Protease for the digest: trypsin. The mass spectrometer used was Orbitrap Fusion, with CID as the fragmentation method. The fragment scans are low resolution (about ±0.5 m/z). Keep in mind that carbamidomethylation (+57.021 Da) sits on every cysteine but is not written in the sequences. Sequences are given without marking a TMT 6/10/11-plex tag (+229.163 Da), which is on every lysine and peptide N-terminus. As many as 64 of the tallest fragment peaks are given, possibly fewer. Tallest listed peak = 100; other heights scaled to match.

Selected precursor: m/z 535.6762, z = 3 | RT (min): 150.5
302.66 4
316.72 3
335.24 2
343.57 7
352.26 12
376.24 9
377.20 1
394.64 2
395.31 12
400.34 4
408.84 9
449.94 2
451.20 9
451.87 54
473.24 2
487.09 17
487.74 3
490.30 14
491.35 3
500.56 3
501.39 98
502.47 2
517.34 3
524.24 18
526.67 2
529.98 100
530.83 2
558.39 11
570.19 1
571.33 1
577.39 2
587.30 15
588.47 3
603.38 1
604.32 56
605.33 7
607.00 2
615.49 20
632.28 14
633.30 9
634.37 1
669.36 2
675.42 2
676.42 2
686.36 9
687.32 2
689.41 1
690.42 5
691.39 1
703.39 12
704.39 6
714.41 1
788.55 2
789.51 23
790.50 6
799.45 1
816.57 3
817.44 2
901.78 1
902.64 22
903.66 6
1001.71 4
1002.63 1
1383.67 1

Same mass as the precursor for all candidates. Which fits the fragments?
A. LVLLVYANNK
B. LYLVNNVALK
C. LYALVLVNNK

LYALVLVNNK, choice C.

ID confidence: 99%
Fragment assignments:
302.66 → y3 2+
352.26 → y4 2+
376.24 → y1
377.20 → y1 M+1
395.31 → b5 2+
408.84 → y5 2+
451.87 → b6 2+
490.30 → y2
491.35 → y2 M+1
501.39 → b7 2+
529.98 → precursor-H2O 3+
558.39 → b8 2+
587.30 → y3-NH3
588.47 → y3-NH3 M+1
604.32 → y3
605.33 → y3 M+1
615.49 → b9 2+
632.28 → y9 2+
686.36 → y4-NH3
687.32 → y4-NH3 M+1
690.42 → b4
691.39 → b4 M+1
703.39 → y4
704.39 → y4 M+1
789.51 → b5
790.50 → b5 M+1
816.57 → y5
902.64 → b6
903.66 → b6 M+1
1001.71 → b7
1002.63 → b7 M+1